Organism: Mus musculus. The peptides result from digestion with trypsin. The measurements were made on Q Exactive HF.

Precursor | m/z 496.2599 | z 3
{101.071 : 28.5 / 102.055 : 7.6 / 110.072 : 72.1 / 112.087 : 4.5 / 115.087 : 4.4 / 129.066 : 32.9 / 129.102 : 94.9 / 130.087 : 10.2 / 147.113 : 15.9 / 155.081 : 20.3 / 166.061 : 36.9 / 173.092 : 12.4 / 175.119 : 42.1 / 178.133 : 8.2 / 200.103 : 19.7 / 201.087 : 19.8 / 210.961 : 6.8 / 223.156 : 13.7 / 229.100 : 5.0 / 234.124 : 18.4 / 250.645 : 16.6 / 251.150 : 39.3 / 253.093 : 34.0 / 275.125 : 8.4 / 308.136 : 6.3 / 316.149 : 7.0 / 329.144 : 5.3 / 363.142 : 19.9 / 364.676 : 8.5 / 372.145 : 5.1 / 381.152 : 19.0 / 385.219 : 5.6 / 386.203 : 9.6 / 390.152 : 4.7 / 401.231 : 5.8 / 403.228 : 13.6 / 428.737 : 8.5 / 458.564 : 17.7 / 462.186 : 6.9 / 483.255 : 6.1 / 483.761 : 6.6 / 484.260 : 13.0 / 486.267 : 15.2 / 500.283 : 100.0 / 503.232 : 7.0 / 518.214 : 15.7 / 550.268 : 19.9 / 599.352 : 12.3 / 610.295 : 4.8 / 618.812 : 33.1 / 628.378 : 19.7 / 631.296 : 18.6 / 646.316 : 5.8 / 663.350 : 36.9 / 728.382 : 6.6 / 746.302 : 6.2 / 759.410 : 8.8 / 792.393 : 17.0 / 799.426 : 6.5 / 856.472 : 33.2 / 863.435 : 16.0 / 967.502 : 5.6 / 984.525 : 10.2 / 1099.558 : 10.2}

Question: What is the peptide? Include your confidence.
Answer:
1. IHHDQPMKPLDR | 0.99

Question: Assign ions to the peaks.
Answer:
imm Q 101.071
imm H 110.072
imm R-NH3 112.087
y1 175.119
a2 223.156
PM internal 229.100
y4^2+ 250.645
b2 251.150
HD internal 253.093
HH internal 275.125
b5^2+ 316.149
b6^2+ 364.676
HDQ internal 381.152
y3-H2O 385.219
y3-NH3 386.203
HHD internal 390.152
y3 403.228
y7^2+ 428.737
y11^3+ 458.564
y4-NH3 483.255
y8-H2O^2+ 483.761
y8-NH3^2+ 484.260
y4 500.283
b4 503.232
HHDQ internal 518.214
y10-NH3^2+ 610.295
y10^2+ 618.812
y5 628.378
b5 631.296
y6 759.410
y7 856.472
y8-NH3 967.502
y8 984.525
y9 1099.558
Further peaks fit a co-eluting peptide: GAAELM[+15.9949]QQK [z=2] - b2 129.066, y1 147.113, b3 200.103, b4 329.144, y4 550.268, y5 663.350, y6 792.393